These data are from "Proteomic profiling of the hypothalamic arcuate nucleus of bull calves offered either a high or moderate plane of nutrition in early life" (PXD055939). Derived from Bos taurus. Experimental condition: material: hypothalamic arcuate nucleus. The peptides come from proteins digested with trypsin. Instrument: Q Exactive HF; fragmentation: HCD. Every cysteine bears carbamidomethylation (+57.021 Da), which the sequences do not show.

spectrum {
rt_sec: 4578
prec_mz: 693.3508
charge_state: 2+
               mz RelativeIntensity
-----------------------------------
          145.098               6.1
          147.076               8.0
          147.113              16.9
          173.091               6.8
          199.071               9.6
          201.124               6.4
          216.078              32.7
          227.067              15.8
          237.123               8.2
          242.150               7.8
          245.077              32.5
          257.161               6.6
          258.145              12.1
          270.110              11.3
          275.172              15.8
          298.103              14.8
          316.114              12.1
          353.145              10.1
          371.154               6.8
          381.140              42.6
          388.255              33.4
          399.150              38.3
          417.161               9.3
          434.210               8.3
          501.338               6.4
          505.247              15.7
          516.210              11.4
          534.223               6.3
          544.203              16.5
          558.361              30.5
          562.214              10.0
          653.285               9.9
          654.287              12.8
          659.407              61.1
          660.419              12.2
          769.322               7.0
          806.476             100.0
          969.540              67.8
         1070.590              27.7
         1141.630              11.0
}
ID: EDATYFTGILQK
Est. probability: 99%
Elemental formula: C63H96N14O21
Monoisotopic mass: 1384.6874 Da
Precursor mass error: -0.3 ppm
Matched intensity: 70%
Taxon: Bos taurus
Observed mass: 1384.687 Da
Stretches of unproven order: E1-D2
Fragment assignments: 145.098 is internal-AT-28, 147.113 is y1, 173.091 is internal-AT, 227.067 is b2-18, 242.150 is internal-LQ, 245.077 is b2, 257.161 is y2-18, 258.145 is y2-17, 275.172 is y2, 298.103 is b3-18, 316.114 is b3, 388.255 is y3, 399.150 is b4-18, 417.161 is b4, 501.338 is y4, 558.361 is y5, 562.214 is b5-18, 659.407 is y6, 806.476 is y7, 969.540 is y8, 1070.590 is y9, 1141.630 is y10